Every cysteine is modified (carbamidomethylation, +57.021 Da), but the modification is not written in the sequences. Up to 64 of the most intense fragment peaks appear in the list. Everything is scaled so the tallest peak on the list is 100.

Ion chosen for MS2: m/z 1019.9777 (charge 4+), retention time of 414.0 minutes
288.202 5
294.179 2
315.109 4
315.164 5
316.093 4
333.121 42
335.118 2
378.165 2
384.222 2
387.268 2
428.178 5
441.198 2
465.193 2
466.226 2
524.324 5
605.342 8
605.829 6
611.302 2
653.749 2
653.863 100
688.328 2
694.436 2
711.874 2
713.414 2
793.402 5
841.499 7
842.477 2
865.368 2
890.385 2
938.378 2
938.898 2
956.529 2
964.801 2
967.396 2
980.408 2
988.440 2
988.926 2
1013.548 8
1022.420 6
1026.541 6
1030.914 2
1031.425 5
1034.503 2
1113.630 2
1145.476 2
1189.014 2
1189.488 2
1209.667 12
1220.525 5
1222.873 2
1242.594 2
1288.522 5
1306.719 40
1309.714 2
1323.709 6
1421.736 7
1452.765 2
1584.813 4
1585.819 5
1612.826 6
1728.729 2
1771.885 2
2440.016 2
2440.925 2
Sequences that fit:
1. CATPSENLFSCHTDPVDEFVSVYDPPVGDFAVHVIR, very likely
Formula: C181H266N46O58S2; Theoretical neutral mass: 4075.8721 Da; Precursor error: +2.4 ppm; Matched intensity: 71%; Protein: mannose-6-phosphate isomerase (TRIADDRAFT_30639, B3S7P3); Position in protein: 333-368; Neutral mass: 4075.882 Da; Stretches of unproven order: C1-T3, P4-E18, F19-V22, P26-V27, A31-V32, I35-R36
Peak labels: {"y(12)²⁺": 653.863, "b(3)": 333.121, "y(12)": 1306.719, "y(11)": 1209.667, "y(11)²⁺": 605.342, "y(9)": 1013.548, "y(13)": 1421.736, "y(7)": 841.499, "internal PSEN": 428.178, "y(2)": 288.202, "y(4)": 524.324, "y(14) isotope": 1585.819, "y(14)": 1584.813, "b(3)-H2O": 315.109, "y(6)": 694.436, "internal PVDE": 441.198, "y(3)": 387.268, "internal VYD": 378.165, "internal SVYD": 465.193, "internal PSENLF": 688.328, "b(18)²⁺": 1030.914, "internal PPV": 294.179, "b(20)-NH3²⁺": 1145.476, "y(8)": 956.529, "internal PPVGD": 466.226}

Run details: The sample was obtained from Trichoplax sp. H2. The digest was prepared with trypsin. For these measurements the instrument was Q Exactive and fragmentation was done by HCD.